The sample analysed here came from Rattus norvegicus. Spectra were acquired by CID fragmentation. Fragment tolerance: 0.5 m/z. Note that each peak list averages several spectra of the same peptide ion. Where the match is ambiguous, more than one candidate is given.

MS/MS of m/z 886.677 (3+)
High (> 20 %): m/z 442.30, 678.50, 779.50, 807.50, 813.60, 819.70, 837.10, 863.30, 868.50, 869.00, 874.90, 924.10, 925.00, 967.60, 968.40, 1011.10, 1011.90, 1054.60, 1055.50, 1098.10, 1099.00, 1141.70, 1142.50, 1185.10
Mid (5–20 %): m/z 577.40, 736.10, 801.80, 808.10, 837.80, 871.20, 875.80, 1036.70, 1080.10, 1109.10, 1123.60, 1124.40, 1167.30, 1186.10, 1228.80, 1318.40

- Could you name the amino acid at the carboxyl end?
  Arginine (R).

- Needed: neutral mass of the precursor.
  A neutral mass of 2657.009 Da follows from (m/z − 1.00728) × 3.

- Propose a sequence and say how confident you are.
  DSSSSSSSSSSDSDSDGEEHGSDIGPR
Probability: 99%
Other candidates: none close

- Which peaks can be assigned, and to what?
  442.30 y4, 577.40 y11++, 678.50 y13++, 736.10 y14++, 779.50 y15++, 819.70 y25+++, 837.10 y16++, 924.10 y18++, 967.60 y9 or y19++, 1011.10 y20++, 1054.60 y21++, 1098.10 y22++, 1109.10 b23++, 1141.70 y23++, 1185.10 y24++, 1228.80 y25++

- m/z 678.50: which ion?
  m/z 678.50 is labelled y13++, which refers to the last 13 residues (SDGEEHGSDIGPR), charge 2+.